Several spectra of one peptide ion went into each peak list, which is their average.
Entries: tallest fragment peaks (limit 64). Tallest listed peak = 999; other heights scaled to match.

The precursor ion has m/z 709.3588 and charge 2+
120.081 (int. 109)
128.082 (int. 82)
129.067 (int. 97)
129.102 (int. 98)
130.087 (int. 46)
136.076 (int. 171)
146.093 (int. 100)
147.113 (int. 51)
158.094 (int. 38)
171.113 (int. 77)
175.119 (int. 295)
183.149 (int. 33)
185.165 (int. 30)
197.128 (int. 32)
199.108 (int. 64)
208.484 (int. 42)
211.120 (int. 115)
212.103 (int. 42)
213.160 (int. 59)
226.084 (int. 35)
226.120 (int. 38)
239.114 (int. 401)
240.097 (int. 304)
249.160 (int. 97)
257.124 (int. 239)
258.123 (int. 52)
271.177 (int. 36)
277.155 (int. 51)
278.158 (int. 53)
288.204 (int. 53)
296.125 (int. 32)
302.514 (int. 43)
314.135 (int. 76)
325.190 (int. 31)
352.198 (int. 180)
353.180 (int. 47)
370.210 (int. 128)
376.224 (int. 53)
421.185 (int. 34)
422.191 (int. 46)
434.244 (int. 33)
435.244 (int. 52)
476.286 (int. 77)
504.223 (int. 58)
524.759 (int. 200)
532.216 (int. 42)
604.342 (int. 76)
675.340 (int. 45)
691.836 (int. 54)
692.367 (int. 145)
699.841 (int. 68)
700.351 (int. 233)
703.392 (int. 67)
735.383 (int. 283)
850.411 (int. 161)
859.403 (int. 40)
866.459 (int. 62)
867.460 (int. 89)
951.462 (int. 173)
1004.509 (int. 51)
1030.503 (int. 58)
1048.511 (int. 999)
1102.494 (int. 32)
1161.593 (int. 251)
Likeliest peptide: QQLPTDMQSTLR
Estimated confidence: very strong
Other candidates: none found
Elemental formula: C58H100N18O21S
Theoretical neutral mass: 1416.7031 Da
Cleavages seen: 9 of 11
Protein match: Intermembrane transport protein PqiB (pqiB, P43671)
Protein positions: 471-482
Species: Escherichia coli
Residues the ladder does not order: S9-T10
Ion assignments:
| m/z | ion |
|---|---|
| 175.119 | y1 |
| 288.204 | y2 |
| 476.286 | y4 |
| 604.342 | y5 |
| 735.383 | y6 |
| 850.411 | y7 |
| 951.462 | y8 |
| 1048.511 | y9 |
| 524.759 | y9++ |
| 1161.593 | y10 |
| 257.124 | b2 |
| 370.210 | b3 |
| 158.094 | y1-NH3 |
| 271.177 | y2-NH3 |
| 1030.503 | y9-H2O |
| 239.114 | b2-H2O |
| 240.097 | b2-NH3 |
| 352.198 | b3-H2O |
| 353.180 | b3-NH3 |
| 700.351 | prec-H2O++ |
| 171.113 | int PT-CO |
| 199.108 | int PT |
| 296.125 | int PTD-H2O |
| 314.135 | int PTD |
| 258.123 | b2 iso1 |

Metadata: Sampled organism(s): Escherichia coli. Fragmentation: HCD.